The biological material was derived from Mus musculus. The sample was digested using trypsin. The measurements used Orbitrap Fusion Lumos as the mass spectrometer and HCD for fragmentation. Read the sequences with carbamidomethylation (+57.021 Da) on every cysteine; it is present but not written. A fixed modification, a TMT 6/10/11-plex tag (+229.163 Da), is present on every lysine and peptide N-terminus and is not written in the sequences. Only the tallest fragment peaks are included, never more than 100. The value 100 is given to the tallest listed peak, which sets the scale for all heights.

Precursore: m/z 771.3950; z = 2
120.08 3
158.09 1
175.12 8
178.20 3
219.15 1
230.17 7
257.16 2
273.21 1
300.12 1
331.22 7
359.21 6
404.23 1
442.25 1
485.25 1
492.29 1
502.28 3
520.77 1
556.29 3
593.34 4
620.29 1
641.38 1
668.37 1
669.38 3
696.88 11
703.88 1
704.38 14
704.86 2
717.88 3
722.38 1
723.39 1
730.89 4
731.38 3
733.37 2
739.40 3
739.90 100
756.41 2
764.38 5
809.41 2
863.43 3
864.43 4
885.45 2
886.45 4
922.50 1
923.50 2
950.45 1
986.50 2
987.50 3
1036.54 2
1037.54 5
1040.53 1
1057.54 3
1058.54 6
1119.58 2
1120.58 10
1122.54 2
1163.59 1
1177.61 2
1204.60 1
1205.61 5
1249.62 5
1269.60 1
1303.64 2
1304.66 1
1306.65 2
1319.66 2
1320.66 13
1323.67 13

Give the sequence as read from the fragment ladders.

A neutral mass of 1540.775 Da follows from the precursor at m/z 771.3950 with charge 2+.

We read the y series from the C-terminus, starting from water plus a proton (19.018):
y1 175.12: +156.10 = R
y ion 492.29: +317.17 = an unread stretch
y ion 593.34: +101.05 = T
y ion 722.38: +129.04 = E
y ion 809.41: +87.03 = S
y ion 922.50: +113.09 = L/I
y ion 1036.54: +114.04 = N
Remainder from the last y ion to MH+: 505.24 = a gap consistent with E + M(+15.99), after taking off the terminal +229.16

b series, reading in from the N-terminus, initial value a proton (1.007):
b1 359.21: +358.20 = E with the terminal +229.16
b3 620.29: +261.08 = a gap consistent with C(+57.02) + T, or M(+15.99) + N
b4 733.37: +113.08 = L/I

Between the cleavages of b 359.21 and y 1036.54, by the precursor mass: 147.04 = M(+15.99)

Putting the steps together: EM[+15.9949]NLSET<gap 317.17>R. This is not a full sequence. Read L as L or I.

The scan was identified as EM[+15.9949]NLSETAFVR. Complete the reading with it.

AFV weighs 317.174, for the gap of 317.17.
Whole peptide: calculated 1540.776 Da, measured 1540.775.

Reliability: 99%
Assigned peaks: 120.08 -> Imm-F, 158.09 -> y1-NH3, 175.12 -> y1, 230.17 -> whole tag, 257.16 -> y2-NH3, 331.22 -> a1, 359.21 -> b1, 404.23 -> y3-NH3, 442.25 -> b2-CH4SO, 492.29 -> y4, 556.29 -> b3-CH4SO, 593.34 -> y5, 620.29 -> b3, 669.38 -> b4-CH4SO, 704.38 -> y6-H2O, 722.38 -> y6, 733.37 -> b4, 739.40 -> p-CH4SO 2+, 756.41 -> b5-CH4SO, 809.41 -> y7, 885.45 -> b6-CH4SO, 922.50 -> y8, 986.50 -> b7-CH4SO, 1036.54 -> y9, 1057.54 -> b8-CH4SO, 1119.58 -> y10-CH4SO, 1204.60 -> b9-CH4SO